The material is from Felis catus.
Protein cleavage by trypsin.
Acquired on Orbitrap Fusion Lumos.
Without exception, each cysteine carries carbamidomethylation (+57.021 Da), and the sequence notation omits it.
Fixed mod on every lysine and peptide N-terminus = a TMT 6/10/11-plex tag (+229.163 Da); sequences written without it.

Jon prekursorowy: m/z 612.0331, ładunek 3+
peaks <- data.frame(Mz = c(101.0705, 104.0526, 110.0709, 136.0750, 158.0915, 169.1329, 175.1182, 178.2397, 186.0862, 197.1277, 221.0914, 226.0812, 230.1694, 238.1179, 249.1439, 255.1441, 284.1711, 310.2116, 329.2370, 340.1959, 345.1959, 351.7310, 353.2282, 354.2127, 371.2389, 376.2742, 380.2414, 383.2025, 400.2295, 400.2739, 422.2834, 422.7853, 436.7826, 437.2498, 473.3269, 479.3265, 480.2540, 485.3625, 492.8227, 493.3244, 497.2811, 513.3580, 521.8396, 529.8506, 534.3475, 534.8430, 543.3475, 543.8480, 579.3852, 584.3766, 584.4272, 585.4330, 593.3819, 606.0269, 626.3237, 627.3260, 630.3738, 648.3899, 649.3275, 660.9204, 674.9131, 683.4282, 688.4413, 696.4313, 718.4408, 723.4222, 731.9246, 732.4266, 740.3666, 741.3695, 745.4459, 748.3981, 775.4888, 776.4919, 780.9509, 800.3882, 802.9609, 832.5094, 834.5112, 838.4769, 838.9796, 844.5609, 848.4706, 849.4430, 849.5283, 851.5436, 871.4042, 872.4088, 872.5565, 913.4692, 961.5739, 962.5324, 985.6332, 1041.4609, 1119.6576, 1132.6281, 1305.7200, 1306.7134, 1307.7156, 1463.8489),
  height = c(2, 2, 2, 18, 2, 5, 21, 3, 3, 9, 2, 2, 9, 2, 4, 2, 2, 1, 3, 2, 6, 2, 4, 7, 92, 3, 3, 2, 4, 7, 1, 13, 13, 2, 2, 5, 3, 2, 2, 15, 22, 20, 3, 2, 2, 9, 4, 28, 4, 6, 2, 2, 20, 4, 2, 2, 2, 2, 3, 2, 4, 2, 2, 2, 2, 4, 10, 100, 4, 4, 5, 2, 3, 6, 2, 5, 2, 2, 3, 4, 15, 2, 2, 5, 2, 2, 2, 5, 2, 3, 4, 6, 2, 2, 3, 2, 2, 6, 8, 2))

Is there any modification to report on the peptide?
No, there is none to report.

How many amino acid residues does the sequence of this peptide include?
The peptide is 12 residues long.

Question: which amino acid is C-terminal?
R, that is, arginine.

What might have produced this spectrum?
{"DKGILTVYDPVR": 0.99}

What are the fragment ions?
136.0750 immonium Y
158.0915 y1-NH3
169.1329 internal-PV-CO
175.1182 y1
197.1277 internal-PV
230.1694 intact tag
345.1959 b1
351.7310 b2++
353.2282 y3-H2O
354.2127 y3-NH3
371.2389 y3
380.2414 b3++
436.7826 b4++
493.3244 b5++
534.8430 b6-H2O++
543.8480 b6++
584.3766 b7-H2O++
593.3819 b7++
606.0269 prec-H2O+++
649.3275 y5
674.9131 b8++
723.4222 b9-H2O++
732.4266 b9++
745.4459 y11++
748.3981 y6
780.9509 b10++
844.5609 a4
849.4430 y7
872.5565 b4
962.5324 y8
985.6332 b5
1132.6281 y10
1463.8489 b9

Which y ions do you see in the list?
y1, y3, y5, y6, y7, y8, y10 and y11.